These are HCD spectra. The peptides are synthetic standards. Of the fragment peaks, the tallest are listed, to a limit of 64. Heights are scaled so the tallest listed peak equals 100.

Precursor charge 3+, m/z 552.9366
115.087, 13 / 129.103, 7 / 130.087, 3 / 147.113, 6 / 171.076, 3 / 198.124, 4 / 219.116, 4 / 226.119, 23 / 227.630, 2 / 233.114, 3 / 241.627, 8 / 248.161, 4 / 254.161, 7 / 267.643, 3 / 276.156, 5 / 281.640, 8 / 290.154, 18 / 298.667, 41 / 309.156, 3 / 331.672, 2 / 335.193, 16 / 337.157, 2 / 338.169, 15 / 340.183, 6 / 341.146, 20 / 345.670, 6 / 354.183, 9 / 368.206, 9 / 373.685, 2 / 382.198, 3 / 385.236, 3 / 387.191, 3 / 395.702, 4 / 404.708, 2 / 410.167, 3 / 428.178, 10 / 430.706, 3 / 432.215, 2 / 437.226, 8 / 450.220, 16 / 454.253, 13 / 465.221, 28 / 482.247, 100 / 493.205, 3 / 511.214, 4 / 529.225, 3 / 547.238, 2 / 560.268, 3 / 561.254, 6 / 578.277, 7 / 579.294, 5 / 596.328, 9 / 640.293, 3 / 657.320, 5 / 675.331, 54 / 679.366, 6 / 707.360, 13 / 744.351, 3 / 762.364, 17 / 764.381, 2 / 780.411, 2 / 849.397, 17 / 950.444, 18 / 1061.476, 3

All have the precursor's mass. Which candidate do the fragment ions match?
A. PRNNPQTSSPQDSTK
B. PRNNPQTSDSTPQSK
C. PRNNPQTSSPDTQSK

PRNNPQTSSPQDSTK, candidate A. Matched b and y ions by option: 19 for A, 13 for B and 16 for C.

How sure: secure, 99%
Fragment assignments:
- 147.113: y1
- 248.161: y2
- 335.193: y3
- 450.220: y4
- 578.277: y5
- 675.331: y6
- 338.169: y6^2
- 762.364: y7
- 849.397: y8
- 950.444: y9
- 254.161: b2
- 368.206: b3
- 482.247: b4
- 241.627: b4^2
- 579.294: b5
- 290.154: b5^2
- 707.360: b6
- 354.183: b6^2
- 404.708: b7^2
- 129.103: y1-H2O
- 130.087: y1-NH3
- 560.268: y5-H2O
- 561.254: y5-NH3
- 657.320: y6-H2O
- 744.351: y7-H2O
- 1061.476: y10-NH3
- 465.221: b4-NH3
- 233.114: b4-NH3^2
- 281.640: b5-NH3^2
- 345.670: b6-NH3^2
- 395.702: b7-H2O^2
- 454.253: a4
- 679.366: a6
- 198.124: internal PQ-CO
- 226.119: internal PQ
- 341.146: internal PQD
- 428.178: internal SPQD
- 529.225: internal PQDST